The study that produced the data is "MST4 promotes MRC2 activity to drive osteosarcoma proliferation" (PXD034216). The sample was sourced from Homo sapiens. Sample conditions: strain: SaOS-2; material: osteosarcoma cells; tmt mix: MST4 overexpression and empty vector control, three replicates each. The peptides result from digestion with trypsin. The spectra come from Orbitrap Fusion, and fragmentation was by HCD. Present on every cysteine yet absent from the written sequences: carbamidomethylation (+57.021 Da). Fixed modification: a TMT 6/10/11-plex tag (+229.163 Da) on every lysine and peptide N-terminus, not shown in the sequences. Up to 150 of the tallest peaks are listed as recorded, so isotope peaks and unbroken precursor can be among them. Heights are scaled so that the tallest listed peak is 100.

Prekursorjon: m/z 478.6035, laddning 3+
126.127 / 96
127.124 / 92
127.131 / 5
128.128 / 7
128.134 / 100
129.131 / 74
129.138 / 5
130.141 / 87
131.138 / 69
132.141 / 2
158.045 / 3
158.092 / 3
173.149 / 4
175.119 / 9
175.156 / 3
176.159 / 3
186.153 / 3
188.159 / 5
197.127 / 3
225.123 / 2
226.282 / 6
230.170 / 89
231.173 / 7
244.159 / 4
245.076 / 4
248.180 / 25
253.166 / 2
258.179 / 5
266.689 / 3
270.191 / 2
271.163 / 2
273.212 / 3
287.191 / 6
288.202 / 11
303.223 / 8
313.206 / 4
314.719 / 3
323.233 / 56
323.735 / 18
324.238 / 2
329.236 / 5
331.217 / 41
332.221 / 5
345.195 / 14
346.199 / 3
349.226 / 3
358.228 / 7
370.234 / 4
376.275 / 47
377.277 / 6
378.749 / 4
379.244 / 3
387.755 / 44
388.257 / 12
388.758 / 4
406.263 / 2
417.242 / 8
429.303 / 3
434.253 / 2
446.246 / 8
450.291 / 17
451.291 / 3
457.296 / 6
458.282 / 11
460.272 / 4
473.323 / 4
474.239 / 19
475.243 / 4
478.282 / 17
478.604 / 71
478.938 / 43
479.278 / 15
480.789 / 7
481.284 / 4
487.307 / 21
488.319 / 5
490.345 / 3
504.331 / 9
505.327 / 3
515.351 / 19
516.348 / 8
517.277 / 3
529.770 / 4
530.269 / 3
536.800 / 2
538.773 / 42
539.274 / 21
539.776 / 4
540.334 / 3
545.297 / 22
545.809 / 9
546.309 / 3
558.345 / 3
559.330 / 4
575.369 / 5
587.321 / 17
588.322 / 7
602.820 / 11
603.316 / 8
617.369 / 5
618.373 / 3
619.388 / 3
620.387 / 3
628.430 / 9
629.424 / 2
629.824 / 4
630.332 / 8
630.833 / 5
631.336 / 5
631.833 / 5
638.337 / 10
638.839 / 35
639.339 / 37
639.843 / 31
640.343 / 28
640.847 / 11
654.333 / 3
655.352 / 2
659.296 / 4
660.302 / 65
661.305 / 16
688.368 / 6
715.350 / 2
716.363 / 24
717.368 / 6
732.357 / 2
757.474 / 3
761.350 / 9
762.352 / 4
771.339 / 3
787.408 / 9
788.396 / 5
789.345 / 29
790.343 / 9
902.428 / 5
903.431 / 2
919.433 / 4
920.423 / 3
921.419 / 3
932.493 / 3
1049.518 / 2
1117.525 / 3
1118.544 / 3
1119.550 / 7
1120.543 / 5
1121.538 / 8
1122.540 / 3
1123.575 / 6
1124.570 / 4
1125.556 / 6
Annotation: y1+ at 376.28, y2++ at 266.69, y3++ at 323.23, y4++ at 387.76, y6++ at 480.79, b1+ at 345.20, b2+ at 474.24, b4+ at 660.30, b5+ at 789.35, b6+ at 902.43, b7++ at 529.77, y2-NH3+ at 515.35, y2-NH3++ at 258.18, y3-NH3+ at 628.43, y3-NH3++ at 314.72, y4-NH3+ at 757.47, y4-H2O++ at 378.75, y4-NH3++ at 379.24, y7-NH3++ at 536.80, b5-H2O+ at 771.34, a2+ at 446.25, a3+ at 517.28, a5+ at 761.35, p+++ at 478.60, tag ion at 230.17, tag reporter at 126.13, tag reporter at 127.12, tag reporter at 127.13, tag reporter at 128.13, tag reporter at 128.13, tag reporter at 129.13, tag reporter at 129.14, tag reporter at 130.14, tag reporter at 131.14, tag reporter 13C at 132.14, tag ion 13C at 231.17, y3++ 13C at 323.74, y3++ 13C2 at 324.24, b1+ 13C at 346.20, y1+ 13C at 377.28, y4++ 13C at 388.26, y4++ 13C2 at 388.76, b2+ 13C at 475.24, p+++ 13C at 478.94, b7++ 13C at 530.27, b4+ 13C at 661.31, a5+ 13C at 762.35, b5+ 13C at 790.34, b6+ 13C at 903.43
Sequence: DEADELRK 0.99
Calculated mass: 1432.7928 Da
Explained intensity: 60%
Bonds covered: 6 of 7
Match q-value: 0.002
Precursor neutral mass: 1432.789 Da
Order taken from the database: A3-D4